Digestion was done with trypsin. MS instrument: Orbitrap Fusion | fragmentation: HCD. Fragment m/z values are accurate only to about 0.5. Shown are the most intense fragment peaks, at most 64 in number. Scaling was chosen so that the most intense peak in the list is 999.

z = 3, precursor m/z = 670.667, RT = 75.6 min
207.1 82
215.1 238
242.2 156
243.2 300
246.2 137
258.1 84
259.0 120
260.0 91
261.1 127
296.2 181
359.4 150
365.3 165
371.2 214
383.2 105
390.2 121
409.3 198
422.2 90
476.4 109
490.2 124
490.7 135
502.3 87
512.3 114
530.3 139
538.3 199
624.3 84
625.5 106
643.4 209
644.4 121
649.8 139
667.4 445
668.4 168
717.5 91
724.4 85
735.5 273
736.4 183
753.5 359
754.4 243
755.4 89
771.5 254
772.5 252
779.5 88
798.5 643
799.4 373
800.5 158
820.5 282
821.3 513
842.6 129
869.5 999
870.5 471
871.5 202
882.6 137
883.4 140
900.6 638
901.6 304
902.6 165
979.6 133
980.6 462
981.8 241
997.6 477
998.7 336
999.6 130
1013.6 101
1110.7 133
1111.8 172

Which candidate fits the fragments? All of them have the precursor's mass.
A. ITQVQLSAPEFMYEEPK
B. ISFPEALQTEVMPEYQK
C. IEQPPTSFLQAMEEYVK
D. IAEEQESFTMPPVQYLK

The answer is C. Matched b and y ion counts: 2 for A, 1 for B, 15 for C and 2 for D.

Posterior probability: 99%
Explained peaks: 215.1 a2, 243.2 b2, 246.2 y2, 371.2 b3, 409.3 y3, 538.3 y4, 667.4 y5, 668.4 y5 isotope, 753.5 b7, 798.5 y6, 799.4 y6 isotope, 820.5 y14(2+), 869.5 y7, 870.5 y7 isotope, 900.6 b8, 901.6 b8 isotope, 997.6 y8, 998.7 y8 isotope, 1013.6 b9, 1110.7 y9